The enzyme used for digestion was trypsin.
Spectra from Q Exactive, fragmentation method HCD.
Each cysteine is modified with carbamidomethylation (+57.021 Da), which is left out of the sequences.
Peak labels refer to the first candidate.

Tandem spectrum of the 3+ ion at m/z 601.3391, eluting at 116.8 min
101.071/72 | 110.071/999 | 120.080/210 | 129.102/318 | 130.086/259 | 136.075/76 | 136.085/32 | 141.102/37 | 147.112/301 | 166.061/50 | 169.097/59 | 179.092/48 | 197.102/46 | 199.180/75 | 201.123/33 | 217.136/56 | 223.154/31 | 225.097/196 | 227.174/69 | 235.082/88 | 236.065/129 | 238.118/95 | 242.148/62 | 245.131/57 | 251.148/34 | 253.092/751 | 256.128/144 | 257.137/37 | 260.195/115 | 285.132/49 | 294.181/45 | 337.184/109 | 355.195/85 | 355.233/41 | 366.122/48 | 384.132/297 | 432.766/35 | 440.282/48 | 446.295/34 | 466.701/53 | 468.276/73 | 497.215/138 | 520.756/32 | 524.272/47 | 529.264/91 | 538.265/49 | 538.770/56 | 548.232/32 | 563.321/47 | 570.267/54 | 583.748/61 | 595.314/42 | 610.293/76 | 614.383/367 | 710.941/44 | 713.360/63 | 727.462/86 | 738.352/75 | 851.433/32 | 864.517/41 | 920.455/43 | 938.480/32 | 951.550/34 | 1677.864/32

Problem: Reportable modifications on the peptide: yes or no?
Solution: No, there is none to report.

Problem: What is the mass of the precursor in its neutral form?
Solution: 1800.995 Da. Working: subtract the proton mass 1.00728 from the m/z, then multiply by 3.

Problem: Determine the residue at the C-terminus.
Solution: That is lysine (K).

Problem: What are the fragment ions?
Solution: 147.11 y1 +K; 260.20 y2 +L; 446.30 y4 +SV; 614.38 y6 +PA; 727.46 y7 +L; 864.52 y8 +H; 432.77 y8^2; 951.55 y9 +S; 253.09 b2 +DH; 384.13 b3 +M; 497.22 b4 +L; 610.29 b5 +L; 738.35 b6 +Q; 851.43 b7 +L; 938.48 b8 +S; 538.27 b9^2 +H; 129.10 y1-H2O; 130.09 y1-NH3; 355.23 y7-H2O^2; 235.08 b2-H2O; 366.12 b3-H2O; 920.46 b8-H2O; 529.26 b9-H2O^2; 713.36 b13-H2O^2; 225.10 a2; 141.10 internal PA-CO; 169.10 internal PA; 199.18 internal LL-CO; 201.12 internal LS; 217.14 internal ML-CO; 223.15 internal HL-CO; 227.17 internal LL; 238.12 internal PAS-H2O; 242.15 internal LQ; 245.13 internal ML; 251.15 internal HL; 256.13 internal PAS; 355.20 internal PASV; 468.28 internal PASVL; 101.07 Imm-Q; 110.07 Imm-H; 538.77 b9^2 13C

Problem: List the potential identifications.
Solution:
  DHMLLQLSHLPASVLK (99%)

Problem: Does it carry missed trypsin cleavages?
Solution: Zero missed sites.

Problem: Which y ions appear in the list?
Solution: y1, y2, y4, y6, y7, y8 and y9.

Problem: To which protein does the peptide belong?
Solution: Succinate dehydrogenase [ubiquinone] flavoprotein subunit, mitochondrial (DASC09_063460, A0AAV5QX09, Saccharomycopsis crataegensis), residues 359 to 374.